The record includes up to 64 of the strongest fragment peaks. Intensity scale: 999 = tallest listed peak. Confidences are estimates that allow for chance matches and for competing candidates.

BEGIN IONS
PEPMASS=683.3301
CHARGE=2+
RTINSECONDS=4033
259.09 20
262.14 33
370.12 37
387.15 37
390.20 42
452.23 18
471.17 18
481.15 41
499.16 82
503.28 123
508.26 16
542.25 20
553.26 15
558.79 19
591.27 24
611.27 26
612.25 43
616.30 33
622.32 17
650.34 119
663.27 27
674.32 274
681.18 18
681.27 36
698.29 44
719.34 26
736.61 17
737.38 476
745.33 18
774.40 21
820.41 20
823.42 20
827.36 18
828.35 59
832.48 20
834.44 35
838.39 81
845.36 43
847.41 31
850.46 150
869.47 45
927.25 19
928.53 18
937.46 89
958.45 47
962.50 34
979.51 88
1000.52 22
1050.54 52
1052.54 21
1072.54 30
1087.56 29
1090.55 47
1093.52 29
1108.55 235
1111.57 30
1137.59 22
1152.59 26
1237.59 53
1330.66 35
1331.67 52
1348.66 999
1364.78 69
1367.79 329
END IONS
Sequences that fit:
#1 QEEELSFLQDK 0.99
Modifications: none; Formula: C59H92N14O23; Monoisotopic mass: 1364.6460 Da; Share of listed intensity explained: 44%; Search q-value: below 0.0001; Residues whose order the peaks leave open: D10-K11
Annotated peaks:
262.14: y2
390.20: y3
503.28: y4
650.34: y5
737.38: y6
850.46: y7
979.51: y8
1108.55: y9
1237.59: y10
387.15: b3
962.50: y8-17
1090.55: y9-18
370.12: b3-17
499.16: b4-17
611.27: b5-18
612.25: b5-17
698.29: b6-18
845.36: b7-18
958.45: b8-18
674.32: p-18^2+

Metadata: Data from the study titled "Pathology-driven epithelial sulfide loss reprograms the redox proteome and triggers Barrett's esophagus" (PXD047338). Material from Homo sapiens was analysed. Conditions of this sample: material: esophageal biopsy. Cleaved with trypsin. The instrument used was timsTOF Pro 2.